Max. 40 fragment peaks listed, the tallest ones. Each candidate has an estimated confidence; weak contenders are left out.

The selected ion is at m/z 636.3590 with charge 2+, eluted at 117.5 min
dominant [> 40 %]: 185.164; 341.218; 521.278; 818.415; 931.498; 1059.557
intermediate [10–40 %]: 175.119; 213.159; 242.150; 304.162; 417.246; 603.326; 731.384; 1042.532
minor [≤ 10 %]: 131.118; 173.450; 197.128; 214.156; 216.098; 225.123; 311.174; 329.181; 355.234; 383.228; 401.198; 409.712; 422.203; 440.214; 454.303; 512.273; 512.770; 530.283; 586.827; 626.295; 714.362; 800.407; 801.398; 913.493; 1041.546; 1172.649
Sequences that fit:
1. VLQLSQWLER - 99%
PTMs: none
Formula: C58H94N16O16
Monoisotopic mass: 1270.7034 Da
Mass error: +0.1 ppm
Explained intensity: 94%
Bond coverage: 9 of 9
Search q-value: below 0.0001
Order taken from the database: none
What each peak is:
y1 175.119
a2 185.164
b2 213.159
internal-LQ-CO 214.156
internal-SQ 216.098
internal-LQ 242.150
y2 304.162
internal-QLS-H2O 311.174
internal-QLS 329.181
b3 341.218
internal-LQL 355.234
y6-NH3++ 401.198
y6++ 409.712
y3 417.246
b4 454.303
y8-H2O++ 521.278
y8++ 530.283
y9++ 586.827
y4 603.326
y5-NH3 714.362
y5 731.384
y6-H2O 800.407
y6 818.415
y7-H2O 913.493
y7 931.498
y8-H2O 1041.546
y8-NH3 1042.532
y8 1059.557
y9 1172.649

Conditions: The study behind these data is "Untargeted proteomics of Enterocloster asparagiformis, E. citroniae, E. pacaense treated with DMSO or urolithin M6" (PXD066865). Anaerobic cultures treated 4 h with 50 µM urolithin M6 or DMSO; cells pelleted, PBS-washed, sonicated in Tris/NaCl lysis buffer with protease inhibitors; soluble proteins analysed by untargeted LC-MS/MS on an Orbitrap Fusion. Sample details: material: cell lysate; treatment: vehicle (DMSO); time: 4 h. Digestion enzyme: trypsin. Source instrument: Orbitrap Fusion.